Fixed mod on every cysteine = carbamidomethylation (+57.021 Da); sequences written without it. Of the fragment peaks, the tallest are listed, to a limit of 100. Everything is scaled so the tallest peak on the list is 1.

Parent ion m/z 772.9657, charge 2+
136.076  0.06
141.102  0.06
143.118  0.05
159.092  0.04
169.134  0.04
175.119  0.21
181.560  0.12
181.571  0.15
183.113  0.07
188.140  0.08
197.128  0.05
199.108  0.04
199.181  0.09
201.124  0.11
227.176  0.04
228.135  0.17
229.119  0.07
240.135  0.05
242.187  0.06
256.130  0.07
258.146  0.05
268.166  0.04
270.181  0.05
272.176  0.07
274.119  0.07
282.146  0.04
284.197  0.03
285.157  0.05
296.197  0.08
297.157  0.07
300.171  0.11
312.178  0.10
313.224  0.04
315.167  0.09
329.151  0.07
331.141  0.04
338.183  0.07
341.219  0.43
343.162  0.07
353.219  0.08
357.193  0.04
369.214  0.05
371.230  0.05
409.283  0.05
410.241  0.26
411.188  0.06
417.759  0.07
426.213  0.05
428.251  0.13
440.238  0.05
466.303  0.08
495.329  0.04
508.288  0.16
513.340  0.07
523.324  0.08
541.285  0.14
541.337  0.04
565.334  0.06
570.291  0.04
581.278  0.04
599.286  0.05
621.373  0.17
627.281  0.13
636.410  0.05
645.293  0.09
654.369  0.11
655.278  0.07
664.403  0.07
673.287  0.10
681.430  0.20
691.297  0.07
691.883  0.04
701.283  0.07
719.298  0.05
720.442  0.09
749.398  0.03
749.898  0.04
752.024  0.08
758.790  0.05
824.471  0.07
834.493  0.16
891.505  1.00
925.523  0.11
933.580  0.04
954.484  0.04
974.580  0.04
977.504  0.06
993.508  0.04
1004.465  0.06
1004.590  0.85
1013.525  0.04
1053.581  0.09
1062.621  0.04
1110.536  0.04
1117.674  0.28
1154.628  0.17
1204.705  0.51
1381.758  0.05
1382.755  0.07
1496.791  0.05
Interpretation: LGK(+42.01)SILGNVIK(+42.01)YR (prob. 90%)
Molecular formula: C71H121N19O19; Monoisotopic mass: 1543.9086 Da; Error: +5.3 ppm; Bonds covered: 9 of 12; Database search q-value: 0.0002; Precursor neutral mass: 1543.917 Da; Stretches of unproven order: L1-K3, G7-N8
Assignments: immonium Y = 136.076, a_2 = 143.118, y_1 = 175.119, int. SI-H2O = 183.113, int. IL-CO = 199.181, int. SI = 201.124, int. IL = 227.176, int. GK(+42.01) = 228.135, int. K(+42.01)S-H2O = 240.135, int. K(+42.01)S = 258.146, int. IK(+42.01) = 284.197, int. LGN = 285.157, int. GK(+42.01)S-H2O = 297.157, a_3 = 313.224, int. GK(+42.01)S = 315.167, y_2 = 338.183, b_3 = 341.219, int. K(+42.01)SI-H2O = 353.219, int. K(+42.01)SI = 371.230, b_4-H2O = 410.241, b_4 = 428.251, y_3 = 508.288, a_5 = 513.340, b_5-H2O = 523.324, b_5 = 541.337, y_4 = 621.373, b_6-H2O = 636.410, y_5 = 720.442, y_7 = 891.505, y_8 = 1004.590, y_9 = 1117.674, y_10 = 1204.705

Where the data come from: Organism of origin: Saccharomyces cerevisiae. Conditions of this sample: material: cells; medium: medium lacking leucine and uracil. Proteins were digested with trypsin. Data were collected with HCD fragmentation on Orbitrap Eclipse.